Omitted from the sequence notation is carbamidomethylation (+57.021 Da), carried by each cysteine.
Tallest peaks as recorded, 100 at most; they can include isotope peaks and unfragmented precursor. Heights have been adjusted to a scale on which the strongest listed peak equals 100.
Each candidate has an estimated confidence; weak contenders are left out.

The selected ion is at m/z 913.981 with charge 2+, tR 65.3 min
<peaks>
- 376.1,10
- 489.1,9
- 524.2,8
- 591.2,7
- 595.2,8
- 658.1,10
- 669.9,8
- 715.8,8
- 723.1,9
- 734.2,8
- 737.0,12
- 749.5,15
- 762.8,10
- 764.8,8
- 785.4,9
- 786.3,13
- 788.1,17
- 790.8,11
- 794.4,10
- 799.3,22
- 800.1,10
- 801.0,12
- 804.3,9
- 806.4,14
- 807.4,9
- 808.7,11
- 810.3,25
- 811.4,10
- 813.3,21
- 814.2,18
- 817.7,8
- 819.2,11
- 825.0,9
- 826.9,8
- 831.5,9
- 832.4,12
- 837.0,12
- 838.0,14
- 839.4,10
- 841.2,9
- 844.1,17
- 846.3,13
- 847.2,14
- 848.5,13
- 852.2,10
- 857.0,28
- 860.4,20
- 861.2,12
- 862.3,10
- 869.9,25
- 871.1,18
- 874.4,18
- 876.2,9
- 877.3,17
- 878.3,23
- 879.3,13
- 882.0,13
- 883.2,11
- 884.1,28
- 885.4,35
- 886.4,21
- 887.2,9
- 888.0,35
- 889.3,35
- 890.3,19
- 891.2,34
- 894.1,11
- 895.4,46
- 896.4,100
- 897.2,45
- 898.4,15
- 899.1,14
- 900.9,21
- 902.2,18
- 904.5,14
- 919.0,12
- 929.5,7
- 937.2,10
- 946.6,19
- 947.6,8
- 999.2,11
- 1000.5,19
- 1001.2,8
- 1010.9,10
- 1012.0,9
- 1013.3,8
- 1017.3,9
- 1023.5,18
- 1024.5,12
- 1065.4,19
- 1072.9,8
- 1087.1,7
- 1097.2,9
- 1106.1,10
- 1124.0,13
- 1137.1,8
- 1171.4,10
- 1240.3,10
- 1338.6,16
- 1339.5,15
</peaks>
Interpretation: DPYITTLNVSQAYTLK
Conf.: confident
Elemental formula: C83H131N19O27
Calculated mass: 1825.9462 Da
Cleavages seen: 6 of 15
Measured neutral mass: 1825.947 Da
Fragment ions: 810.3 [y7]; 1000.5 [b9-NH3]; 1023.5 [y9]; 1338.6 [y12]; 1339.5 [y12 isotope]; 786.3 [b7-H2O]; 1024.5 [y9 isotope]; 811.4 [y7 isotope]; 376.1 [b3]; 489.1 [b4]; 804.3 [b7]; 524.2 [y4]; 595.2 [y5]

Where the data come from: The digestion used trypsin. Which fragmentation method? CID. Fragments were measured at unit resolution, so match them within 0.5 m/z.